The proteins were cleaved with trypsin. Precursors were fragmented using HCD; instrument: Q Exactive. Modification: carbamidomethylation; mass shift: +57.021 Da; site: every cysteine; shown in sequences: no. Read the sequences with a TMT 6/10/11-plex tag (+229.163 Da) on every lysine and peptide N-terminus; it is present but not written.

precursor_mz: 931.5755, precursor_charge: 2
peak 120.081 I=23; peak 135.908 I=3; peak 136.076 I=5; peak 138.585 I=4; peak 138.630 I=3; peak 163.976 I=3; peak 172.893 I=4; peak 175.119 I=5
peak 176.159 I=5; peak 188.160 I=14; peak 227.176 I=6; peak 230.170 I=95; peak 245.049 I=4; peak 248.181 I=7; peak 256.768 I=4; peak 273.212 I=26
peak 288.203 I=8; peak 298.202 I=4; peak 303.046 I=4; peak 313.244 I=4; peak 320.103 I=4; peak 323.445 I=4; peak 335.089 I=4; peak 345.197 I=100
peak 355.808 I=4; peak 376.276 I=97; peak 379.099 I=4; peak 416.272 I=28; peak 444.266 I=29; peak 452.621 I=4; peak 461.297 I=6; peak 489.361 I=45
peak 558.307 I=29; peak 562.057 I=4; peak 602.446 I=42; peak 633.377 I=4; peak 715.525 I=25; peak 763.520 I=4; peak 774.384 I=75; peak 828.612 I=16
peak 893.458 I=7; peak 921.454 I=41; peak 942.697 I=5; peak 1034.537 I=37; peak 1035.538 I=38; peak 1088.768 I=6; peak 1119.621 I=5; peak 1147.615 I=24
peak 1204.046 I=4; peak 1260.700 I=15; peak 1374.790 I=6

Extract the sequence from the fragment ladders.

Charge 2+ and m/z 931.5755 put the neutral mass of the precursor at 1861.136 Da.

y series, reading in from the C-terminus, initial value water plus a proton (19.018):
y1 376.276: +357.258 = K(+229.16)
y2 489.361: +113.085 = L/I
y3 602.446: +113.085 = L/I
y4 715.525: +113.079 = L/I
y5 828.612: +113.087 = L/I
y7 1088.768: +260.156 = a gap (could be F + L/I, in either order)
From the final y ion to the full peptide (MH+): 773.38 = an unresolved gap

Here is the b series, read from the N-terminus and starting from a proton (1.007):
b1 345.197: +344.190 = D with the terminal +229.16
b2 444.266: +99.069 = V
b3 558.307: +114.041 = N
b5 774.384: +216.077 = a gap (could be D + T, or E + S, in either order)
b6 921.454: +147.070 = F
b7 1034.537: +113.083 = L/I
b8 1147.615: +113.078 = L/I
b9 1260.700: +113.085 = L/I
From the last b ion up to MH+ less water: 583.43 = an unresolved gap

Sequence with mass gaps: DVN[216.077 Da]FLLLLLK. L stands for leucine or isoleucine, which have the same mass.

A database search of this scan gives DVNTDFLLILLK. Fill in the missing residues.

The gap of 216.077 is TD, calculated 216.075.
The whole peptide comes to 1861.133 Da, against 1861.136 measured.

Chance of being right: 0.99
Fragment annotation:
- y1, 376.276
- y2, 489.361
- y3, 602.446
- y4, 715.525
- y5, 828.612
- y7, 1088.768
- b1, 345.197
- b2, 444.266
- b3, 558.307
- b5, 774.384
- b6, 921.454
- b7, 1034.537
- b8, 1147.615
- b9, 1260.700
- a2, 416.272
- a6, 893.458
- a8, 1119.621
- internal-LL, 227.176
- F immonium, 120.081
- cleaved tag, 230.170
- b7 13C, 1035.538